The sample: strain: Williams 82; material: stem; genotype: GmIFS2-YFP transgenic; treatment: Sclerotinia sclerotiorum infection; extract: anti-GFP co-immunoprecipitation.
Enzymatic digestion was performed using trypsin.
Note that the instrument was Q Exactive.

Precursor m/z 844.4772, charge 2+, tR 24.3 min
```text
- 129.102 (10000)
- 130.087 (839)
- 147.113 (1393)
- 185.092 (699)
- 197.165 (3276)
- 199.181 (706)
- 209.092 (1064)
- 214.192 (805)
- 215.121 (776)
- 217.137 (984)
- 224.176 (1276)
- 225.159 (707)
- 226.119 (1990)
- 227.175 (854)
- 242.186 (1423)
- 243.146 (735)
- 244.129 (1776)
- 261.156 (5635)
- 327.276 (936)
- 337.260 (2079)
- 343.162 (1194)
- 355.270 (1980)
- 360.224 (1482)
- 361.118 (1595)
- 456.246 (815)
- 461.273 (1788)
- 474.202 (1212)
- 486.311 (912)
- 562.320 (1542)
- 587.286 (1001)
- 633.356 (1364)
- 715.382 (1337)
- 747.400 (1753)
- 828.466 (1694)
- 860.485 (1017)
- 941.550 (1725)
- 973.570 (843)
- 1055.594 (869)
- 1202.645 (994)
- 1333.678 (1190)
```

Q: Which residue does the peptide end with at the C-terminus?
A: Lysine (K).

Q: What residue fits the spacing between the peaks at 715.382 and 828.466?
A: They sit 113.084 apart, and that matches leucine or isoleucine (L/I) (residue mass 113.084).

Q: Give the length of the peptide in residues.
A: 15 residues.

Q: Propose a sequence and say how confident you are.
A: KLIMNDLLNATTVNK
Confidence in the match: almost certain

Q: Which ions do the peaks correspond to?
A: y1-H2O (129.102) | y1-NH3 (130.087) | y1 (147.113) | internal LI-CO (199.181) | a2 (214.192) | b2-H2O (224.176) | b2-NH3 (225.159) | internal LI (227.175) | b2 (242.186) | y2-H2O (243.146) | y2-NH3 (244.129) | y2 (261.156) | a3 (327.276) | b3-H2O (337.260) | internal NDL (343.162) | b3 (355.270) | y3 (360.224) | internal MND (361.118) | internal NDLL (456.246) | y4 (461.273) | internal IMND (474.202) | b4 (486.311) | y5 (562.320) | y6 (633.356) | b6 (715.382) | y7 (747.400) | b7 (828.466) | y8 (860.485) | b8 (941.550) | y9 (973.570) | b9 (1055.594) | y11 (1202.645) | y12 (1333.678)

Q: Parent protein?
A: 2-hydroxyisoflavanone synthase (IFS2, Q9SWR5), residues 133 to 147 (not unique: other genes encoding it, 6).

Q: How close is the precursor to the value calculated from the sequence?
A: Since the calculated m/z is 844.4742, the error works out to +3.6 ppm.